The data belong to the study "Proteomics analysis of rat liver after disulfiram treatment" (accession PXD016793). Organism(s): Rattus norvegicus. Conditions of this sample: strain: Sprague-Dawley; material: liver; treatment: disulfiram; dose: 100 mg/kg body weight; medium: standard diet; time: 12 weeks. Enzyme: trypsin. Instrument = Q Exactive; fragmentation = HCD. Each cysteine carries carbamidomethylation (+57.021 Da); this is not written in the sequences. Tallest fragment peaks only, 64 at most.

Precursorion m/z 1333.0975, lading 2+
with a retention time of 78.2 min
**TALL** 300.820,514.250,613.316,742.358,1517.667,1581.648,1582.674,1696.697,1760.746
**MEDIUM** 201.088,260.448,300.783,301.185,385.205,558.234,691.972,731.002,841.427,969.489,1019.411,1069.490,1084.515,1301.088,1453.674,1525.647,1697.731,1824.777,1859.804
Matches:
1. ALAEEVEVQDGPNEDGNM(+15.99)FM(+15.99)RPGK - 90%
Mods: oxidation on M18 and oxidation on M20 | Elemental formula: C110H173N31O42S2 | Calculated mass: 2664.1796 Da | Error: +0.3 ppm | Matched intensity: 62% | Protein: Cytochrome c-1 (Cyc1, D3ZFQ8) | Observed mass: 2664.180 Da
Fragment matches: [(301.185, "y3"), (1069.490, "y9"), (1581.648, "y14"), (1696.697, "y15"), (1824.777, "y16"), (385.205, "b4"), (514.250, "b5"), (613.316, "b6"), (742.358, "b7"), (841.427, "b8"), (969.489, "b9"), (1084.515, "b10"), (1517.667, "y14-CH4SO"), (1301.088, "precursor-CH4SO 2+"), (201.088, "int(AE)")]